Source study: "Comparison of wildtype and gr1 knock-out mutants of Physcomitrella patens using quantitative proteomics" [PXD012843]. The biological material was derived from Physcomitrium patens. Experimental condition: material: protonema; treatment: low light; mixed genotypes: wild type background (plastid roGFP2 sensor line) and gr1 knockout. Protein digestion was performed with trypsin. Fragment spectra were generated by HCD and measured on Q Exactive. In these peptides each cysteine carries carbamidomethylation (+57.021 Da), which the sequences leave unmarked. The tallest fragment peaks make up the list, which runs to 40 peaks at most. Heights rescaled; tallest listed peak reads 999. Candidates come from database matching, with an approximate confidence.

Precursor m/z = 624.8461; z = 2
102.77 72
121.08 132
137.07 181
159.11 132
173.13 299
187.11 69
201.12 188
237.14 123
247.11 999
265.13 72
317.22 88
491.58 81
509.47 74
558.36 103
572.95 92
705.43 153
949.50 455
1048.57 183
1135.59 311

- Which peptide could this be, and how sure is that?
  ISVDEFLQGIK
P(correct): 0.99

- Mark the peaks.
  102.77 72 unknown
121.08 132 unknown
137.07 181 unknown
159.11 132 int. SV-28
173.13 299 a2
187.11 69 int. SV
201.12 188 b2
237.14 123 unknown
247.11 999 unknown
265.13 72 unknown
317.22 88 y3
491.58 81 unknown
509.47 74 unknown
558.36 103 y5
572.95 92 unknown
705.43 153 y6
949.50 455 y8
1048.57 183 y9
1135.59 311 y10

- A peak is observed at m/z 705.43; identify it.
  Ion: y6. m/z: 705.43. Corresponds to the last 6 residues (FLQGIK), charge 1+.